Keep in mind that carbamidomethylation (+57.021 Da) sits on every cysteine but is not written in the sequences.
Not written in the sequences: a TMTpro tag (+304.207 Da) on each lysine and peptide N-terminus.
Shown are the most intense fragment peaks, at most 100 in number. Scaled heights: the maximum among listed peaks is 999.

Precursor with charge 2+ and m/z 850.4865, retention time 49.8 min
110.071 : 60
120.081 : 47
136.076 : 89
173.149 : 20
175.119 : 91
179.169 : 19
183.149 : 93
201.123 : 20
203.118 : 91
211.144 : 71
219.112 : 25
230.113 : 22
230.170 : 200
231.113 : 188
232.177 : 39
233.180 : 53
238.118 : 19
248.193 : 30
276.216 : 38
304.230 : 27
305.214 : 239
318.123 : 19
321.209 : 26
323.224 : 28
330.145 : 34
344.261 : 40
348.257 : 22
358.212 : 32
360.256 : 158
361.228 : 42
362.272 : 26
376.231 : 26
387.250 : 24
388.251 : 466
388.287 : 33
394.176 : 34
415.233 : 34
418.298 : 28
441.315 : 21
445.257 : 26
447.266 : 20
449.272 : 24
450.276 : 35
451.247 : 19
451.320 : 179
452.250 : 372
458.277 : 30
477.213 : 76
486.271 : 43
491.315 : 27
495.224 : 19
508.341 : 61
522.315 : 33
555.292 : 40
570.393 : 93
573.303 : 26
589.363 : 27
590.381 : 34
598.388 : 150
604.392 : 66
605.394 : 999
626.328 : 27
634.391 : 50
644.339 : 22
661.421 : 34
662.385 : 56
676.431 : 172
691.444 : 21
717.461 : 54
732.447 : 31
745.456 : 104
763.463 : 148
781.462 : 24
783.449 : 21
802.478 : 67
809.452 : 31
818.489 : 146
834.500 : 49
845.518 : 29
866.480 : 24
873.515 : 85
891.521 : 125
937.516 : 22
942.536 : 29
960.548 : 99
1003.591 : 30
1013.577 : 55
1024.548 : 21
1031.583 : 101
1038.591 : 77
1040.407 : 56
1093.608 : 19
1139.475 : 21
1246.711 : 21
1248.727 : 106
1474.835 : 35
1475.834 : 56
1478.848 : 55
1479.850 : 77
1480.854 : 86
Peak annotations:
451.320 y1
508.341 y2
605.394 y3
676.431 y4
763.463 y5
834.500 y6
891.521 y7
1038.591 y8
1248.727 y10
452.250 b1
662.385 b3
809.452 b4
866.480 b5
937.516 b6
1024.548 b7
491.315 y2-NH3
745.456 y5-H2O
873.515 y7-H2O
598.388 b3-CH4SO
802.478 b5-CH4SO
960.548 b7-CH4SO
1031.583 b8-CH4SO
634.391 a3
781.462 a4
818.489 parent-CH4SO 2+
230.113 int. ASA
358.212 int. PLF
415.233 int. PLFG
486.271 int. PLFGA
573.303 int. PLFGAS
120.081 F immonium
305.214 cleaved tag
Interpretation: M(ox)PLFGASAPGK (confidence 99%)
Formula: C65[13C]14H128N14[15N]4O20S
Matched intensity: 52%
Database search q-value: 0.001
Protein match: Protein AHNAK2 (AHNAK2, Q8IVF2)
Neutral mass: 1698.958 Da

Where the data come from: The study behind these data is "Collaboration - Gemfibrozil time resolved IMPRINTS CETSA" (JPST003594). This one is from Homo sapiens. The digest was prepared with trypsin. MS instrument: Q Exactive | fragmentation: HCD.